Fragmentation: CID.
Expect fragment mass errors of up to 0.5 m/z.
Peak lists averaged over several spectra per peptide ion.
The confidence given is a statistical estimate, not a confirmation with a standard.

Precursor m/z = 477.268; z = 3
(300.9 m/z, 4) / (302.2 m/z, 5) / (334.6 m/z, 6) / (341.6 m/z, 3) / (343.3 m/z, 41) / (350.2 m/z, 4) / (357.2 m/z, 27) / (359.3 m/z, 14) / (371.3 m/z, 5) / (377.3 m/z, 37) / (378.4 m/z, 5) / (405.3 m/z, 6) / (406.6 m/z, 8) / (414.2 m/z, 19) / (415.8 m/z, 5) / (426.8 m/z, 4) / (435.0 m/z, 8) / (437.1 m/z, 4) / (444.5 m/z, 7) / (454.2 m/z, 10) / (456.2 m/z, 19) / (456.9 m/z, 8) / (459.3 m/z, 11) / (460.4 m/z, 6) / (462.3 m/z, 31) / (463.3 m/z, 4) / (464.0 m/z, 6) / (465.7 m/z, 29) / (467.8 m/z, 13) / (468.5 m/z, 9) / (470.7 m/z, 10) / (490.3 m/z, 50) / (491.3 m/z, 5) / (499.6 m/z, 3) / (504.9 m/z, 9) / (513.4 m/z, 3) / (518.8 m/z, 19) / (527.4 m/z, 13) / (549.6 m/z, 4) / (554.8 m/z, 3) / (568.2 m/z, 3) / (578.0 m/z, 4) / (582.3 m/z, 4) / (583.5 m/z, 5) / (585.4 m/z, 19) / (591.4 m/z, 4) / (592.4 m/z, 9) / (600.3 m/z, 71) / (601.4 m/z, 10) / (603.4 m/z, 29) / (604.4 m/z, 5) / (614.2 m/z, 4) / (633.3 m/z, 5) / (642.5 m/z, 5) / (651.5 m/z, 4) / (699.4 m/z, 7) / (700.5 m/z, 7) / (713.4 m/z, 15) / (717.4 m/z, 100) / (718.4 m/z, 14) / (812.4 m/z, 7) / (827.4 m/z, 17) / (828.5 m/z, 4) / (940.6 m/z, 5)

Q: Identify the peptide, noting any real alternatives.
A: KLENDLNLLTEK
Reliability: very high, 99%

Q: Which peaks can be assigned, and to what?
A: y3 (377.3), y4 (490.3), y5 (603.4), y6 (717.4), y7++ (415.8), y11++ (651.5), b3 (371.3), b5 (600.3), b6 (713.4), b6++ (357.2), b7 (827.4), b7++ (414.2), b8 (940.6), b8++ (470.7), b9++ (527.4), b10++ (578.0), y5-H2O (585.4), b5-H2O (582.3), a3 (343.3), y6++ or y3-H2O (359.3), y3 iso1 (378.4), y4 iso1 (491.3), b5 iso1 (601.4), y5 iso1 (604.4), y6 iso1 (718.4), b7 iso1 (828.5)